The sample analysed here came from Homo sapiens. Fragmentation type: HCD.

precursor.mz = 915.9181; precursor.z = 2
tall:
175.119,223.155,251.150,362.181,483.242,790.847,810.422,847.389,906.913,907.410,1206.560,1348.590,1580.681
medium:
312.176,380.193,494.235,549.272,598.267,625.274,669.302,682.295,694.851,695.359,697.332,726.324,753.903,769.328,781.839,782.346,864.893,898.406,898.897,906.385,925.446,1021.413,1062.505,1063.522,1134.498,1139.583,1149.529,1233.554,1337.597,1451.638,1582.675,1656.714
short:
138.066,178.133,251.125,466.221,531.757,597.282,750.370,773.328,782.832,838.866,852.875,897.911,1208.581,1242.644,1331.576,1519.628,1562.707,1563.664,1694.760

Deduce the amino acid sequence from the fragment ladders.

Since the precursor at m/z 915.9181 has charge 2+, its neutral mass is 1829.822 Da.

y series from the C-terminal end, starting value H2O + H+ (19.018):
y1 175.119: +156.101 = R
y2 312.176: +137.057 = H
y4 483.242: +171.066 = a gap consistent with G + N
y5 598.267: +115.025 = D
y6 697.332: +99.065 = V
y7 810.422: +113.090 = L/I
y8 925.446: +115.024 = D
y9 1062.505: +137.059 = H
y10 1149.529: +87.024 = S
y11 1206.560: +57.031 = G
y12 1337.597: +131.037 = M
y13 1451.638: +114.041 = N
y14 1580.681: +129.043 = E
Remaining mass between the last y ion and MH+: 250.15 = a gap consistent with H + L/I

The b series goes from the N-terminus, and its starting value is a proton (1.007):
b2 251.150: +250.143 = a gap consistent with H + L/I
b3 380.193: +129.043 = E
b4 494.235: +114.042 = N
b5 625.274: +131.039 = M
b6 682.295: +57.021 = G
b7 769.328: +87.033 = S
b8 906.385: +137.057 = H
b9 1021.413: +115.028 = D
b10 1134.498: +113.085 = L/I
b11 1233.554: +99.056 = V
b12 1348.590: +115.036 = D
b ion 1656.714: +308.124 = a stretch of undetermined residues
Remaining mass between the last b ion and MH+ - H2O: 156.10 = R

These steps get as far as <gap 250.143>ENMGSHDLVD<gap 171.066>HR, leaving the gaps open. Read L as L or I.

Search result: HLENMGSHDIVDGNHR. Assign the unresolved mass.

HL accounts for the 250.143 gap (calc. 250.143).
GN accounts for the 171.066 gap (calc. 171.064).
Total: 1829.823 Da calculated, 1829.822 Da from the precursor.

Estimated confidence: secure
Labelled peaks: y1 at 175.119, a2 at 223.155, b2 at 251.150, y2 at 312.176, b3-H2O at 362.181, b3 at 380.193, y4 at 483.242, b4 at 494.235, y9²⁺ at 531.757, a5 at 597.282, y5 at 598.267, b5 at 625.274, y12²⁺ at 669.302, b6 at 682.295, y6 at 697.332, y13²⁺ at 726.324, b7 at 769.328, y14-H2O²⁺ at 781.839, y14-H2O²⁺ isotope at 782.346, y14²⁺ at 790.847, y7 at 810.422, y15-NH3²⁺ at 838.866, y15²⁺ at 847.389, b8 at 906.385, prec-H2O²⁺ at 906.913, prec-NH3²⁺ at 907.410, y8 at 925.446, b9 at 1021.413, y9 at 1062.505, b10 at 1134.498, y10 at 1149.529, y11 at 1206.560, b11 at 1233.554, b12-NH3 at 1331.576, y12 at 1337.597, b12 at 1348.590, y13 at 1451.638, y14-NH3 at 1563.664, y14 at 1580.681, b15 at 1656.714